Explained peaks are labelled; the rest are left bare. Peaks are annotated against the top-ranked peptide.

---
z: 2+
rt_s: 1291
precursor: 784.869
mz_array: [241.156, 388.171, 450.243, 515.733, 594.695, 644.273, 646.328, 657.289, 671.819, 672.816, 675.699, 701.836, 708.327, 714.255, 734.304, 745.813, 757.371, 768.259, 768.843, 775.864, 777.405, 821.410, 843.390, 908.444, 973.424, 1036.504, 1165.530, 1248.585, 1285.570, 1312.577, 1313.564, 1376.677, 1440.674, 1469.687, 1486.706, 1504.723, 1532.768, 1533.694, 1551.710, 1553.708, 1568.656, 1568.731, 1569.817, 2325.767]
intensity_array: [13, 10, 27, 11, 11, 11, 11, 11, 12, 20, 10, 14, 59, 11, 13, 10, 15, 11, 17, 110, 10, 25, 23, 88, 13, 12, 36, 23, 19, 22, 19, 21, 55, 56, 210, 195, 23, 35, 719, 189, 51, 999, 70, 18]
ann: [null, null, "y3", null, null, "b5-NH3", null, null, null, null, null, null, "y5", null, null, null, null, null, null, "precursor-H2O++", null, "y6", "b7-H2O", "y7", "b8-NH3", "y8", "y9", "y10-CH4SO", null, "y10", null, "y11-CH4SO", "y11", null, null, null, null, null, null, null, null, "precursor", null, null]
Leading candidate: QKM[Oxidation]EQSLEEFQR [high, 90%]
Modified residues: oxidation on M3
Elemental formula: C65H105N19O24S
Bonds covered: 8 of 11
Neutral mass: 1567.723 Da
Order not shown by the fragments: F10-R12

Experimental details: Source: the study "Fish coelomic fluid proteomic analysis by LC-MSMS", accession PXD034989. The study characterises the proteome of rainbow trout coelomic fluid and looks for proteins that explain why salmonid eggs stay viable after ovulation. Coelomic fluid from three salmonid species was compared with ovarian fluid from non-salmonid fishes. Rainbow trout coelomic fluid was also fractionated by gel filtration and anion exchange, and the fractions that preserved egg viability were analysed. Protein digestion was performed with trypsin. Mass spectrometer: timsTOF Pro.